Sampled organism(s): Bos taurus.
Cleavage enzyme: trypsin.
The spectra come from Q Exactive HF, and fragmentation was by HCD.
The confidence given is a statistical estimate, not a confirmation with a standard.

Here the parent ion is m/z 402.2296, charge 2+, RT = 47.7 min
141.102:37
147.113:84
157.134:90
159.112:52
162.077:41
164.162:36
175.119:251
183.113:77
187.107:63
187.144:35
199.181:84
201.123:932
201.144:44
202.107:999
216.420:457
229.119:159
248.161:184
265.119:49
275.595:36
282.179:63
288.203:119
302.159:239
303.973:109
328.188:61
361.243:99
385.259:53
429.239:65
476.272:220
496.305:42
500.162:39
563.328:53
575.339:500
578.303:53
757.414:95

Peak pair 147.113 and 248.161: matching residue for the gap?
The distance between the peaks is 101.048, which fits the residue mass of threonine (T), 101.048.

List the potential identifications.
DLVDITK (near certain, 99%)

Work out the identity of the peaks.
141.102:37 ?
147.113:84 y1
157.134:90 ?
159.112:52 ?
162.077:41 ?
164.162:36 ?
175.119:251 ?
183.113:77 ?
187.107:63 ?
187.144:35 ?
199.181:84 ?
201.123:932 a2
201.144:44 ?
202.107:999 ?
216.420:457 ?
229.119:159 b2
248.161:184 y2
265.119:49 ?
275.595:36 ?
282.179:63 ?
288.203:119 ?
302.159:239 ?
303.973:109 ?
328.188:61 b3
361.243:99 y3
385.259:53 ?
429.239:65 ?
476.272:220 y4
496.305:42 ?
500.162:39 ?
563.328:53 ?
575.339:500 y5
578.303:53 ?
757.414:95 ?